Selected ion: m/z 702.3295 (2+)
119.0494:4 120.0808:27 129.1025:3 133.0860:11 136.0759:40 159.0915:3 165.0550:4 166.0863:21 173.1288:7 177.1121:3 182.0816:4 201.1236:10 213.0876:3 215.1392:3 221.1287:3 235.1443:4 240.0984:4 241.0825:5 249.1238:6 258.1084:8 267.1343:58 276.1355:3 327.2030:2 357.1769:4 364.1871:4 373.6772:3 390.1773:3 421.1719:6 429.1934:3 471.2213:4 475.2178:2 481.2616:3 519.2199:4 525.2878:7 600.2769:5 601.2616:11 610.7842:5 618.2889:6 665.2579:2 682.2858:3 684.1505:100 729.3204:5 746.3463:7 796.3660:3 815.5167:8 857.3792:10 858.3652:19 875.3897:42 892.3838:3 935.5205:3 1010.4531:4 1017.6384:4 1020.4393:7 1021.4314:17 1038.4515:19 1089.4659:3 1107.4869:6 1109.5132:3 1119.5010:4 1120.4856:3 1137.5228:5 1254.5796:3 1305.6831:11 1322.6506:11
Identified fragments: 166.0863 -> y1 +F, 267.1343 -> y2 +T, 258.1084 -> b2 +QE, 357.1769 -> b3 +V, 471.2213 -> b4 +N, 618.2889 -> b5 +F, 746.3463 -> b6 +Q, 875.3897 -> b7 +E, 1038.4515 -> b8 +Y, 1137.5228 -> b9 +V, 249.1238 -> y2-18, 240.0984 -> b2-18, 241.0825 -> b2-17, 600.2769 -> b5-18, 601.2616 -> b5-17, 729.3204 -> b6-17, 857.3792 -> b7-18, 858.3652 -> b7-17, 1020.4393 -> b8-18, 1021.4314 -> b8-17, 1119.5010 -> b9-18, 1120.4856 -> b9-17, 1010.4531 -> a8, 173.1288 -> int(VT-28), 201.1236 -> int(VT), 276.1355 -> int(FQ), 364.1871 -> int(YVT), 390.1773 -> int(NFQ), 421.1719 -> int(QEY), 519.2199 -> int(NFQE), 120.0808 -> Imm-F, 136.0759 -> Imm-Y
Peptide call: QEVNFQEYVTF (prob. 0.99)
Molecular formula: C65H90N14O21 | Monoisotopic mass: 1402.6405 Da | Backbone bonds with an ion: 9 of 10 | Protein match: Protein S100-A6 (S100A6, P06703) | Protein's organism: Homo sapiens | Neutral mass: 1402.644 Da | Order taken from the database: Q1-E2

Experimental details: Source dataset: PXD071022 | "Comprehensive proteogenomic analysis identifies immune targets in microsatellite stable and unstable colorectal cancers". The sample comes from Homo sapiens. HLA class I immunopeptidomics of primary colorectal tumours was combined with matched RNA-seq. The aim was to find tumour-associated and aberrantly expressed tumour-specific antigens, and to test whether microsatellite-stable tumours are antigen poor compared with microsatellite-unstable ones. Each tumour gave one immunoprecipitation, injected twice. Sample preparation did not include digestion with a protease. The data come from Orbitrap Ascend.